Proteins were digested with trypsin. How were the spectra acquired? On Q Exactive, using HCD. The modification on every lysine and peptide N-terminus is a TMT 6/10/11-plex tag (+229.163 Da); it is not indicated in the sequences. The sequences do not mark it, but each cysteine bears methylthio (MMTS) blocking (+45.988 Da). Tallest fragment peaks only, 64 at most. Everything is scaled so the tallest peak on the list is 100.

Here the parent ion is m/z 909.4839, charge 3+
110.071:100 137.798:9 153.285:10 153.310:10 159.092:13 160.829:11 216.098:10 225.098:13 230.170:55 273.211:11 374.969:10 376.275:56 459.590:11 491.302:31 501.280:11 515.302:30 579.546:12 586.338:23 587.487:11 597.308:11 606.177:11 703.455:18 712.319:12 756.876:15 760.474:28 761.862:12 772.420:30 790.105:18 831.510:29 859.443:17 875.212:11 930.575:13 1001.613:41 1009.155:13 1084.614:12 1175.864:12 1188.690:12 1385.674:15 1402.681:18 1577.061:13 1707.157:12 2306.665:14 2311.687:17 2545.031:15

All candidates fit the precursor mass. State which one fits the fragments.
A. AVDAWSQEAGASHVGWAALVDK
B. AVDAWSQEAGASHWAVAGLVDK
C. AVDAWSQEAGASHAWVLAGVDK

B
Tally of matched b and y ions: 8 for A, 12 for B and 9 for C.

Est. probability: 0.99
Fragment annotation:
  110.071 H immonium
  376.275 y1
  230.170 intact tag
  1001.613 y8
  491.302 y2
  772.420 b5
  515.302 b3
  831.510 y6
  760.474 y5
  586.338 b4
  1402.681 b12
  703.455 y4
  859.443 b6
  159.092 W immonium
  225.098 internal-SH
  930.575 y7
  761.862 b13-NH3++
  273.211 a1
  216.098 internal-SQ